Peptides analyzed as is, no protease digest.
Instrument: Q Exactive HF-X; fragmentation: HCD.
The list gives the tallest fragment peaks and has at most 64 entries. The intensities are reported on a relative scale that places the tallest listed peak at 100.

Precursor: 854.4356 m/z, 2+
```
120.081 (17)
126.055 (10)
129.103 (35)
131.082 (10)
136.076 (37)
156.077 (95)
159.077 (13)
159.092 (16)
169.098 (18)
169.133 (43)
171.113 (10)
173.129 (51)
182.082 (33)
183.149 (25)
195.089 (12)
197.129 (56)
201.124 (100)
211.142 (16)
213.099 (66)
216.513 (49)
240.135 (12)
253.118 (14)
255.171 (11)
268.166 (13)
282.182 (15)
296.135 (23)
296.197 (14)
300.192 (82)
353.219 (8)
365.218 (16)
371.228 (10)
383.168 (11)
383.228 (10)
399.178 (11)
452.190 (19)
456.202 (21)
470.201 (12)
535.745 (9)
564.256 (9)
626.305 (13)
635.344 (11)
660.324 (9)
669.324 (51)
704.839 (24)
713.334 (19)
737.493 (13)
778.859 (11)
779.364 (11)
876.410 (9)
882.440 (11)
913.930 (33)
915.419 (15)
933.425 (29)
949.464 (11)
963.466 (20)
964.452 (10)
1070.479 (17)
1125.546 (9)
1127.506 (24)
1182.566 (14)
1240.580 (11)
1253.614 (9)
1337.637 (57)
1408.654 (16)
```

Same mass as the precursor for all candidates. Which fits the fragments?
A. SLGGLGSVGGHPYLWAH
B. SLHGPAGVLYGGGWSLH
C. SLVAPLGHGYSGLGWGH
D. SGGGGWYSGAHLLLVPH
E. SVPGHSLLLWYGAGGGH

Which one? C, SLVAPLGHGYSGLGWGH. b and y ions matched: 2 for A, 4 for B, 19 for C, 1 for D and 2 for E.

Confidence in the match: 99%
What each peak is:
| m/z | ion |
|---|---|
| 136.076 | Y immonium |
| 156.077 | y1 |
| 159.092 | W immonium |
| 169.098 | internal AP |
| 171.113 | internal VA |
| 173.129 | a2 |
| 183.149 | internal PL-CO |
| 195.089 | y2-H2O |
| 201.124 | b2 |
| 211.142 | internal PL |
| 213.099 | y2 |
| 268.166 | internal VAP |
| 282.182 | b3-H2O |
| 300.192 | b3 |
| 353.219 | b4-H2O |
| 371.228 | b4 |
| 399.178 | y3 |
| 456.202 | y4 |
| 535.745 | y10++ |
| 564.256 | y11++ |
| 626.305 | y6 |
| 660.324 | y13-H2O++ |
| 669.324 | y13++ |
| 704.839 | y14++ |
| 713.334 | y7 |
| 876.410 | y8 |
| 915.419 | y9-H2O |
| 933.425 | y9 |
| 1070.479 | y10 |
| 1127.506 | y11 |
| 1240.580 | y12 |
| 1337.637 | y13 |